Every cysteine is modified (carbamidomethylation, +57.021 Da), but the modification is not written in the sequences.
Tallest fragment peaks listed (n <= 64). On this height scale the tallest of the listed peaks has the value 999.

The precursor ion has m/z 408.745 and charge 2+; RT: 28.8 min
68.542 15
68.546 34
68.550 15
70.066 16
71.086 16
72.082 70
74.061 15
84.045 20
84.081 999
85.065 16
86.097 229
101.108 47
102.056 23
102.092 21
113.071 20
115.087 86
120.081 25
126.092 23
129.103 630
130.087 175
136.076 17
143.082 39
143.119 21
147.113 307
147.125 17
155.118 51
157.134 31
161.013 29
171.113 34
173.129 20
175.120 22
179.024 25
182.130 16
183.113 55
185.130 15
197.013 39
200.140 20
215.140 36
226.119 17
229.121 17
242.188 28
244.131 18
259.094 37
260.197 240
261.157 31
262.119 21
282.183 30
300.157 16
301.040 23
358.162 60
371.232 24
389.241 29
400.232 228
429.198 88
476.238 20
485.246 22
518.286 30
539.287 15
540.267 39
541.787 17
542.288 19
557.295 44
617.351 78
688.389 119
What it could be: {"KAVEEIK": "99%"}
Formula: C36H65N9O12
Theoretical neutral mass: 815.4753 Da
Intensity explained: 80%
Bonds covered: 6 of 6
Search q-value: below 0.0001
From protein: Large ribosomal subunit protein uL1 (rplA, P66091)
Protein positions: 151-157
Order not shown by the fragments: none
Peak assignments: 147.113 y1; 260.197 y2; 389.241 y3; 518.286 y4; 617.351 y5; 688.389 y6; 200.140 b2; 557.295 b5; 129.103 y1-18; 130.087 y1-17; 242.188 y2-18; 371.232 y3-18; 182.130 b2-18; 183.113 b2-17; 282.183 b3-17; 539.287 b5-18; 540.267 b5-17; 101.108 a1; 400.232 prec-17^2; 300.157 int(AVE); 358.162 int(VEE); 429.198 int(AVEE); 72.082 imm(V); 84.045 imm(E-18); 84.081 imm(K-17); 86.097 imm(L/I); 102.056 imm(E)

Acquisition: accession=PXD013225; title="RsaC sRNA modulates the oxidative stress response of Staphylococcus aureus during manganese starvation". The specimen is from Staphylococcus aureus. Sample conditions: material: cytoplasmic proteins; method: label-free nanoLC-MS/MS. The digesting enzyme was trypsin.